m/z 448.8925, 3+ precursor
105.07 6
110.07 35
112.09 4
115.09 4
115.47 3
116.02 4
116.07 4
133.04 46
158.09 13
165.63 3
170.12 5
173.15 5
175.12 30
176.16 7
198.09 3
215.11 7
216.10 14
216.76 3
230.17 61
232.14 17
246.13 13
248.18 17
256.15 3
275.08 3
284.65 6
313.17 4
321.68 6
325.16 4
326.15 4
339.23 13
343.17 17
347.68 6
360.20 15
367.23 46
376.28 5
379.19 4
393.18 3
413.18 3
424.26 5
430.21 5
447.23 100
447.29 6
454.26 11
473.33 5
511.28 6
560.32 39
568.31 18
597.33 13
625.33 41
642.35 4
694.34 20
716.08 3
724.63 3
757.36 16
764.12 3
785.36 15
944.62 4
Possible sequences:
  (tmt)-HSGGGC(cam)ISQGR, high
Mods: a TMT 6/10/11-plex tag on the N-terminus and carbamidomethylation on C6
Calculated mass: 1343.6567 Da
Precursor error: -0.8 ppm
Matched intensity: 79%
Protein: Ketosamine-3-kinase (FN3KRP, Q9HA64)
Protein positions: 19-29
Neutral mass: 1343.656 Da
Specificity: one end was not made by the enzyme
Residues the ladder does not order: none
What each peak is: 110.07: imm. H, 112.09: imm. R-NH3, 133.04: imm. C(cam), 158.09: y1-NH3, 175.12: y1, 198.09: int(SQ-H2O), 215.11: y2-NH3, 216.10: int(SQ), 230.17: whole tag, 232.14: y2, 256.15: b3^2+, 284.65: b4^2+, 313.17: b5^2+, 339.23: a1, 343.17: y3-NH3, 360.20: y3, 367.23: b1, 393.18: b6^2+, 430.21: y4-NH3, 447.23: y4, 454.26: b2, 511.28: b3, 560.32: y5, 568.31: b4, 597.33: a5, 625.33: b5, 757.36: a6, 785.36: b6

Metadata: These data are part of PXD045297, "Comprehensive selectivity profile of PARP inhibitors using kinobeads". Sample origin: Homo sapiens. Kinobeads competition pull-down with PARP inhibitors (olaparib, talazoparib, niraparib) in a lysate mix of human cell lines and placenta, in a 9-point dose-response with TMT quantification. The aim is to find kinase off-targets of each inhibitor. The sample: material: lysate mix of HEK293, K-562, HepG2 cells and placenta; method: kinobeads pull-down, TMT labelled. Proteins were digested with trypsin.